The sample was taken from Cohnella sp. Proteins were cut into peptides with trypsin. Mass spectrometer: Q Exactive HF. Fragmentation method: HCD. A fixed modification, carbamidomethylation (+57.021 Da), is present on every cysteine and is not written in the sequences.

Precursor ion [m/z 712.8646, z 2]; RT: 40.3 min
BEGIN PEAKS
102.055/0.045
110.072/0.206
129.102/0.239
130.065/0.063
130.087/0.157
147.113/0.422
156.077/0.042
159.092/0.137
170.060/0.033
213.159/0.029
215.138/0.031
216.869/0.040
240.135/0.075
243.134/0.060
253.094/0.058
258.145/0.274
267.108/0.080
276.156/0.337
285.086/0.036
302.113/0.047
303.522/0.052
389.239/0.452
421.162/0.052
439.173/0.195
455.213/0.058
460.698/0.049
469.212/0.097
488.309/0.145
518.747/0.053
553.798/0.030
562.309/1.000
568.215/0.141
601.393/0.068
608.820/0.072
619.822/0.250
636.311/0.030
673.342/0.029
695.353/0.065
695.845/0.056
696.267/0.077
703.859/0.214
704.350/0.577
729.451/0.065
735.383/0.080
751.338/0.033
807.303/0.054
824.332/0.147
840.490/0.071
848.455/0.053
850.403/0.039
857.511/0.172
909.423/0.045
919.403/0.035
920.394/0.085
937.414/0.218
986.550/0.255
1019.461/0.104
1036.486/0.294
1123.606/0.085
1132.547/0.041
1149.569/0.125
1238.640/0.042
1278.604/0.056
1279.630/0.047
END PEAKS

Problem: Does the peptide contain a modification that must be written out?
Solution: No, there is none to report.

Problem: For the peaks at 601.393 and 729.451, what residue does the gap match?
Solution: gap=128.058; residue=glutamine (Q); residue mass=128.059

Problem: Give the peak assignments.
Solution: 147.113 is y(1) | 276.156 is y(2) | 389.239 is y(3) | 488.309 is y(4) | 601.393 is y(5) | 729.451 is y(6) | 857.511 is y(7) | 986.550 is y(8) | 1123.606 is y(9) | 562.309 is y(9)^2 | 1238.640 is y(10) | 619.822 is y(10)^2 | 302.113 is b(2) | 439.173 is b(3) | 568.215 is b(4) | 696.267 is b(5) | 824.332 is b(6) | 937.414 is b(7) | 469.212 is b(7)^2 | 1036.486 is b(8) | 518.747 is b(8)^2 | 1149.569 is b(9) | 1278.604 is b(10) | 129.102 is y(1)-H2O | 130.087 is y(1)-NH3 | 258.145 is y(2)-H2O | 840.490 is y(7)-NH3 | 553.798 is y(9)-NH3^2 | 421.162 is b(3)-H2O | 807.303 is b(6)-NH3 | 919.403 is b(7)-H2O | 920.394 is b(7)-NH3 | 460.698 is b(7)-NH3^2 | 1019.461 is b(8)-NH3 | 1132.547 is b(9)-NH3 | 909.423 is a(7) | 703.859 is prec-H2O^2 | 704.350 is prec-NH3^2 | 213.159 is int(LV) | 215.138 is int(LE-CO) | 243.134 is int(LE) | 253.094 is int(DH) | 267.108 is int(HE) | 102.055 is immonium E | 110.072 is immonium H | 159.092 is immonium W

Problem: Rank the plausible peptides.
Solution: WDHEQQLVLEK [99%]

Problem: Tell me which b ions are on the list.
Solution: b2, b3, b4, b5, b6, b7, b8, b9 and b10.

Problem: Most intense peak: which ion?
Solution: m/z 562.309 represents y(9)^2, namely the last 9 residues (HEQQLVLEK), charge 2+.